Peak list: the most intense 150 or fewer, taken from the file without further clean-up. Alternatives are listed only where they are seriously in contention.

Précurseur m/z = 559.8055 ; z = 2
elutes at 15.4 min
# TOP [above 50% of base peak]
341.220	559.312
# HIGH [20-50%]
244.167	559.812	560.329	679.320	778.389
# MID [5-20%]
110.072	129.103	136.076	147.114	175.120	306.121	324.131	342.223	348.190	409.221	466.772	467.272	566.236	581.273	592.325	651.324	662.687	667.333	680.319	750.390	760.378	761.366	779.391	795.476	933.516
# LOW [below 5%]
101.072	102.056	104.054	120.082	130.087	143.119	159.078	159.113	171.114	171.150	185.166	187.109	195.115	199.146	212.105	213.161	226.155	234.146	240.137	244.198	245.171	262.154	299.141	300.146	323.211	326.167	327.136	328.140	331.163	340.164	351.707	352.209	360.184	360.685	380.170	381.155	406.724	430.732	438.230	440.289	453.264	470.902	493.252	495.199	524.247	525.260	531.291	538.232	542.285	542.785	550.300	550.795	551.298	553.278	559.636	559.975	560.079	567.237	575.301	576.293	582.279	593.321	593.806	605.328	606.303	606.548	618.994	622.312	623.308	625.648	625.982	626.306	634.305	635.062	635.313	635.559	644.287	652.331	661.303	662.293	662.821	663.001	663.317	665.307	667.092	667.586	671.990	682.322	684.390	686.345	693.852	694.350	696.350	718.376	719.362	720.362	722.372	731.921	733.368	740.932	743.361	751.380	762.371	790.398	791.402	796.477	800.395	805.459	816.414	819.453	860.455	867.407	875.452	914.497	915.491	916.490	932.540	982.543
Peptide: GEHGNALVPPK
Reliability: very high, 99%
Mods: none | Formula: C49H79N15O15 | Calculated mass: 1117.5880 Da | Neutral mass: 1117.596 Da | Specificity: one end was not made by the enzyme
Peak identities: 147.114 [y1]; 244.167 [y2]; 341.220 [y3]; 440.289 [y4]; 795.476 [y8]; 932.540 [y9]; 466.772 [y9^2]; 531.291 [y10^2]; 324.131 [b3]; 381.155 [b4]; 495.199 [b5]; 566.236 [b6]; 679.320 [b7]; 340.164 [b7^2]; 778.389 [b8]; 129.103 [y1-H2O]; 130.087 [y1-NH3]; 226.155 [y2-H2O]; 323.211 [y3-H2O]; 306.121 [b3-H2O]; 661.303 [b7-H2O]; 662.293 [b7-NH3]; 760.378 [b8-H2O]; 761.366 [b8-NH3]; 159.078 [a2]; 651.324 [a7]; 750.390 [a8]; 550.795 [precursor-H2O^2]; 185.166 [internal LV-CO]; 195.115 [internal PP]; 213.161 [internal LV]; 380.170 [internal HGNA]; 102.056 [E immonium]; 110.072 [H immonium]; 245.171 [y2 iso1]; 342.223 [y3 iso1]; 467.272 [y9^2 iso1]; 567.237 [b6 iso1]; 652.331 [a7 iso1]; 680.319 [b7 iso1]; 762.371 [b8-NH3 iso1]; 779.391 [b8 iso1]; 796.477 [y8 iso1]

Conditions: Sample organism: Acididesulfobacillus acetoxydans. Conditions of this sample: strain: DSM 29876; material: cells; medium: anoxic basal medium with glycerol and yeast extract; time: mid-exponential phase; treatment: nitrate as electron acceptor (20 mM nitrate). Digestion protease: trypsin. Acquisition: HCD on Orbitrap Exploris 480.